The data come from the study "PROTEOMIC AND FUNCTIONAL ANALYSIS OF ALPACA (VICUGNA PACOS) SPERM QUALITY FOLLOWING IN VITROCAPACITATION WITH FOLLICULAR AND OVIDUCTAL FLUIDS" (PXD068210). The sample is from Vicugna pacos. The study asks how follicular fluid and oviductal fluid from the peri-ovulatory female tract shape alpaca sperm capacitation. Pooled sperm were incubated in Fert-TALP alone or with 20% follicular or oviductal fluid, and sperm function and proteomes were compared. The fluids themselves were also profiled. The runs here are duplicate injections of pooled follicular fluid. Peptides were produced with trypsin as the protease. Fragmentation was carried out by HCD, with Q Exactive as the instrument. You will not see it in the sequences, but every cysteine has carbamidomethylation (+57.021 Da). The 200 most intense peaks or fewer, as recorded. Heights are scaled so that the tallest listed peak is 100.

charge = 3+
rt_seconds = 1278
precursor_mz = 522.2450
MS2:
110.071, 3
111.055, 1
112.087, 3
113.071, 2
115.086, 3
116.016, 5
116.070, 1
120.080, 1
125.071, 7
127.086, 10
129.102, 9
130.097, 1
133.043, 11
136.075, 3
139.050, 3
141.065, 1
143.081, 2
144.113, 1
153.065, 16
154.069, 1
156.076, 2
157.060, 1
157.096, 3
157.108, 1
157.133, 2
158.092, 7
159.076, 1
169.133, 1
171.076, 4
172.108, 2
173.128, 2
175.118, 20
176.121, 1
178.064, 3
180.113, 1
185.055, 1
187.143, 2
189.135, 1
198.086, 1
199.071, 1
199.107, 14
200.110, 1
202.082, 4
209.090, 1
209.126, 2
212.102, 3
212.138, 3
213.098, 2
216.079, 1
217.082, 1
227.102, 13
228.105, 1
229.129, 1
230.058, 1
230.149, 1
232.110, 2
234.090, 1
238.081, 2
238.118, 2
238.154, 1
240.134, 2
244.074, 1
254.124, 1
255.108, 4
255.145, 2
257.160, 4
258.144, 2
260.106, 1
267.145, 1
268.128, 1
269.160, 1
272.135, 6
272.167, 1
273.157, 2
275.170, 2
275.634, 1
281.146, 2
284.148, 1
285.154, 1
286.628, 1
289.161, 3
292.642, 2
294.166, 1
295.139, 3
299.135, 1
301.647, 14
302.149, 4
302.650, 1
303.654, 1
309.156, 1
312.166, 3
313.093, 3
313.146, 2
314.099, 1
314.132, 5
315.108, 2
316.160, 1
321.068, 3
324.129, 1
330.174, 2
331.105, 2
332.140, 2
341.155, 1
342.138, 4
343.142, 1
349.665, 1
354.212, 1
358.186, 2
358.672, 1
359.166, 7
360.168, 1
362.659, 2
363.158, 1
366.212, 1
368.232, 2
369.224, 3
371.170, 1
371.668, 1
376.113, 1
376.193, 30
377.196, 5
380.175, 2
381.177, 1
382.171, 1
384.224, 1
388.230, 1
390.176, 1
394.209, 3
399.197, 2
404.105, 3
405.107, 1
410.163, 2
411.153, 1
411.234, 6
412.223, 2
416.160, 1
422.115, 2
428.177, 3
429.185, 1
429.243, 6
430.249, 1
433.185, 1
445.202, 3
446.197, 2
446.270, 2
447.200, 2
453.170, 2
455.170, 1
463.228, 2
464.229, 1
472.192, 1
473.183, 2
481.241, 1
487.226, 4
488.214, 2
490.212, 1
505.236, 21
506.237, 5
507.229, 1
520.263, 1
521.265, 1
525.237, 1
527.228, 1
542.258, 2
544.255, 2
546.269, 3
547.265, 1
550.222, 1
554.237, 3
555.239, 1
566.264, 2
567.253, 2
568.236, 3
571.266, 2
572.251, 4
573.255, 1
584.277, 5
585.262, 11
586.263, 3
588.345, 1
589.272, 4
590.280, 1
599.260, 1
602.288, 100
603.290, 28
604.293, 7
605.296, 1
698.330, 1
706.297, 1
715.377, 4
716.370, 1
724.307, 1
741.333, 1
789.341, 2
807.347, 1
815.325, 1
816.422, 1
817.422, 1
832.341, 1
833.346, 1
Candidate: VGTK(+43.01)CCTLPESNR (prob. 0.90)
Monoisotopic mass: 1563.7134 Da; Share of listed intensity explained: 65%; Organism: Vicugna pacos; Observed mass: 1563.713 Da
Ions assigned:
ion	m/z
y1	175.118
y2	289.161
y3	376.193
y4	505.236
y5	602.288
y5 2+	301.647
y6	715.377
y6 2+	358.186
y7	816.422
b2	157.096
b3	258.144
b4	429.243
b5	589.272
b5 2+	295.139
y1-H2O	157.108
y1-NH3	158.092
y2-NH3	272.135
y3-NH3	359.166
y4-H2O	487.226
y4-NH3	488.214
y5-H2O	584.277
y5-NH3	585.262
y5-H2O 2+	292.642
b3-H2O	240.134
b4-H2O	411.234
b4-NH3	412.223
b5-H2O	571.266
b5-NH3	572.251
b5-NH3 2+	286.628
b7-H2O	832.341
a2	129.102
a3	230.149
GT-H2O internal	141.065
GT internal	159.076
ES-H2O internal	199.071
PE-CO internal	199.107
SN internal	202.082
PE-H2O internal	209.090
ES internal	217.082
PE internal	227.102
TK(+43.01)-H2O internal	255.145
TK(+43.01) internal	273.157
GTK(+43.01)-H2O internal	312.166
PES internal	314.132
CC internal	321.068
GTK(+43.01) internal	330.174
K(+43.01)C internal	332.140
CCT-H2O internal	404.105
CCT internal	422.115
PESN internal	428.177
TK(+43.01)C internal	433.185
imm(R-NH3)	112.087
imm(C(cam))	133.043
y1 13C	176.121
PE-CO internal 13C	200.110
PE internal 13C	228.105
y5 2+ 13C	302.149
y5 2+ 13C2	302.650
y3-NH3 13C	360.168
y3 13C	377.196
CCT-H2O internal 13C	405.107
b4 13C	430.249
y4 13C	506.237
b5-NH3 13C	573.255
y5-NH3 13C	586.263
b5 13C	590.280
y5 13C	603.290
y5 13C2	604.293
y5 13C3	605.296
y7 13C	817.422
b7-H2O 13C	833.346